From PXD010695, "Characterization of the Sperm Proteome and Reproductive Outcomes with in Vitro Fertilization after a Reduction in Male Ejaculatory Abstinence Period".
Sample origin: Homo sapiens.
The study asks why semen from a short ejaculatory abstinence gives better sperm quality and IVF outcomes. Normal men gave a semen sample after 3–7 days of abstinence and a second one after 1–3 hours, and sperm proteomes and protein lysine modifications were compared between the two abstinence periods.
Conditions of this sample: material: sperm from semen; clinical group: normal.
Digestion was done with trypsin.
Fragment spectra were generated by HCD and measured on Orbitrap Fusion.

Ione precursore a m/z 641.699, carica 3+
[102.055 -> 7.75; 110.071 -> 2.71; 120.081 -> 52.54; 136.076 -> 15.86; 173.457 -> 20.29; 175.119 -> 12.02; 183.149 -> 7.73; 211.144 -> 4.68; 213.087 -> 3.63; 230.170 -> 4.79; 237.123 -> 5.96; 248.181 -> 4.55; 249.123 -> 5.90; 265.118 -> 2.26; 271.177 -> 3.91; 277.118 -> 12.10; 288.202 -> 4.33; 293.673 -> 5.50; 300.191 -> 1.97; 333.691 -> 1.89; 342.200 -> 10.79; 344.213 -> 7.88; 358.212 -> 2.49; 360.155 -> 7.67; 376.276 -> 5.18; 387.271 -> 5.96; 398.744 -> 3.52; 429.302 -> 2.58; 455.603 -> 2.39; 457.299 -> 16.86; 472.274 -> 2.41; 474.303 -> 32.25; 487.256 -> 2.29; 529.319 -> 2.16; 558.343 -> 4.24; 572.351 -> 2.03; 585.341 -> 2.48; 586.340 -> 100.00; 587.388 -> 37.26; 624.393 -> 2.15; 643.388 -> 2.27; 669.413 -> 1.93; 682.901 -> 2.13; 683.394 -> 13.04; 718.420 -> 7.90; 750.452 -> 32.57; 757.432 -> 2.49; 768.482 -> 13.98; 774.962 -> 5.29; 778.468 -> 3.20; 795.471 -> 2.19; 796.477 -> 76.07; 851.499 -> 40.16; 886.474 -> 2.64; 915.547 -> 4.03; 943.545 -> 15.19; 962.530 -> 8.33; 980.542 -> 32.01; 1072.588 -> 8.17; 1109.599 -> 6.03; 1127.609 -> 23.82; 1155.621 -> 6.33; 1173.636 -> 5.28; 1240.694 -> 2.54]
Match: [+229.1629]-NLEPLFETYLSVLR
Est. probability: 0.99
Modifications: a TMT 6/10/11-plex tag on the N-terminus | Backbone bonds with an ion: 13 of 13 | Protein: Keratin, type II cytoskeletal 4 (KRT4, P19013) | Protein positions: 183-196 | Taxon: Homo sapiens | Order not fixed by the main ion series: none
Identified fragments:
y1 175.119
y2 288.202
y3 387.271
y4 474.303
y5 587.388
y6 750.452
y7 851.499
y8 980.542
y9 1127.609
y10 1240.694
b1 344.213
b2 457.299
b3 586.340
b4 683.394
b5 796.477
b6 943.545
b7 1072.588
b8 1173.636
y2-NH3 271.177
y8-H2O 962.530
y9-H2O 1109.599
b5-H2O 778.468
b8-H2O 1155.621
a2 429.302
a3 558.343
a5 768.482
a6 915.547
internal-PL-CO 183.149
internal-PL 211.144
internal-TY-CO 237.123
internal-FE-CO 249.123
internal-TY 265.118
internal-FE 277.118
internal-LSV 300.191
internal-PLF 358.212
internal-EPLF 487.256
immonium E 102.055
immonium F 120.081
immonium Y 136.076
intact tag 230.170